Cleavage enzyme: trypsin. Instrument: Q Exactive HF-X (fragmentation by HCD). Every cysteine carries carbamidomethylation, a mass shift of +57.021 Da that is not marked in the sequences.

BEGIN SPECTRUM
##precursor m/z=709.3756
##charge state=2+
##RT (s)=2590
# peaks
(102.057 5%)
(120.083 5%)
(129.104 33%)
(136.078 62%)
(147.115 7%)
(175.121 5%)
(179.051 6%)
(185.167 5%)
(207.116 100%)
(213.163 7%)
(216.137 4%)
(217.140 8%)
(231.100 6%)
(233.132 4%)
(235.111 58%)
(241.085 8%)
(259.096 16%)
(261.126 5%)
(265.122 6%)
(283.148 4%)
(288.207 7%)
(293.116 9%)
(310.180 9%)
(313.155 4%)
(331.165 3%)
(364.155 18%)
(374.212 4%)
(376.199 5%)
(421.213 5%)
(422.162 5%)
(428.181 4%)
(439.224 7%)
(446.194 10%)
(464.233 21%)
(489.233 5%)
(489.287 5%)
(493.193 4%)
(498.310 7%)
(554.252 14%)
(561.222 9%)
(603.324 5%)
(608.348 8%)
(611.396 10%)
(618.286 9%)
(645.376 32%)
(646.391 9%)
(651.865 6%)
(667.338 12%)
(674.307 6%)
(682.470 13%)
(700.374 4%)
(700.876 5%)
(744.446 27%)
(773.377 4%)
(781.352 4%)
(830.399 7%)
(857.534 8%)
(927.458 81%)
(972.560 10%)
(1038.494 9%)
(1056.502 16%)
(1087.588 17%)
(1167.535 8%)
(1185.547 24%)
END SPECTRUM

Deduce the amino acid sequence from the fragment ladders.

The 2+ precursor ion, m/z 709.3756, has neutral mass 1416.737 Da.

The y ladder begins at 19.018 (water plus a proton) and is read from the C-terminus:
y1 175.121: +156.103 = R
y3 376.199: +201.078 = a gap that may be N + S (this step gives no order)
y4 489.287: +113.088 = L/I
y ion 645.376: +156.089 = a gap that may be R, or G + V (this step gives no order)
y ion 744.446: +99.070 = V
y ion 857.534: +113.088 = L/I
y ion 972.560: +115.026 = D
y ion 1087.588: +115.028 = D
From the last y ion to the intact peptide (MH+): 330.16 = a gap of unknown composition

Starting from a proton (1.007), the b series reads from the N-terminus:
b ion 331.165: +330.158 = a gap of unknown composition
b ion 446.194: +115.029 = D
b ion 561.222: +115.028 = D
b ion 674.307: +113.085 = L/I
b ion 773.377: +99.070 = V
b ion 830.399: +57.022 = G

b 830.399 plus y 489.287 differs from the neutral mass plus two protons by 99.07 = V

Partial sequence: (330.158 Da)DDLVGVL(201.078 Da)R. Each L may be isoleucine.

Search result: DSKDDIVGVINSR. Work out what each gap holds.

The gap of 330.158 is DSK, calculated 330.154.
The gap of 201.078 is NS, calculated 201.075.
Whole peptide: calculated 1416.721 Da, measured 1416.737.

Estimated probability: 99%
Interpreted peaks: y1 175.121, b3-H2O 313.155, b3 331.165, y3 376.199, b4-H2O 428.181, b4 446.194, y4 489.287, b5 561.222, y11²⁺ 608.348, y6 645.376, y12²⁺ 651.865, b6 674.307, precursor-H2O²⁺ 700.374, precursor-H2O²⁺ M+1 700.876, y7 744.446, b7 773.377, b8 830.399, y8 857.534, y9 972.560, y10 1087.588
Apparently also in the isolation window: AYEEPYLDEYK/2 at m/z 710.33, with y1 147.115, b2 235.111, y2 310.180, b3 364.155, y3 439.224, y4 554.252, y5 667.338, y7 927.458, y8 1056.502, y9 1185.547